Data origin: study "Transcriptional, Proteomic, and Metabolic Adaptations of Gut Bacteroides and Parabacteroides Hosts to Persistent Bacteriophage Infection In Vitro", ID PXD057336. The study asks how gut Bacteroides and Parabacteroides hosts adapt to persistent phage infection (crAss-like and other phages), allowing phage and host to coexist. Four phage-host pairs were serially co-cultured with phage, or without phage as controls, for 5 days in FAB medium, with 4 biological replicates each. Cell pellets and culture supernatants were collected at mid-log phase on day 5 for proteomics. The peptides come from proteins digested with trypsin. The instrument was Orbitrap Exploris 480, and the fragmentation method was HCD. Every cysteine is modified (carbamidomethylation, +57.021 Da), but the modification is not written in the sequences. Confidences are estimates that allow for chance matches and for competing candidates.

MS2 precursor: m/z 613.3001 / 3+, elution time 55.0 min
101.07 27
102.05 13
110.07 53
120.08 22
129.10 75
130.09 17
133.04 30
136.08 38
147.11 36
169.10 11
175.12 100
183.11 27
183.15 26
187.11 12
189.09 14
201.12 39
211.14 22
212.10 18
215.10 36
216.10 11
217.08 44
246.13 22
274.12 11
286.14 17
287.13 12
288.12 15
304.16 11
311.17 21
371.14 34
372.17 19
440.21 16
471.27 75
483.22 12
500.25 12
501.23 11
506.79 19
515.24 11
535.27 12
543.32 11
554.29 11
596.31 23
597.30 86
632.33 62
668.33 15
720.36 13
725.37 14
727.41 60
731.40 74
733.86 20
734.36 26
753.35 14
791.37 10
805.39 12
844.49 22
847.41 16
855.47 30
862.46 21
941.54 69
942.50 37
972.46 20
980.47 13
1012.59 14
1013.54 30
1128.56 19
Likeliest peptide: YAHPFHINADEPDALK
Confidence: fairly high
Modifications: none
Molecular formula: C84H120N22O25
Explained intensity: 22%
Cleavages seen: 7 of 15
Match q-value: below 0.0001
Stretches of unproven order: Y1-A2, P4-H6, A9-E11, P12-L15
Peak identities: 102.05 (immonium E) | 110.07 (immonium H) | 120.08 (immonium F) | 129.10 (y1-H2O) | 130.09 (y1-NH3) | 136.08 (immonium Y) | 147.11 (y1) | 372.17 (b3) | 535.27 (y14(3+)) | 543.32 (y5) | 733.86 (y13(2+)) | 734.36 (y13(2+)+i) | 753.35 (b6) | 972.46 (y9) | 980.47 (b8)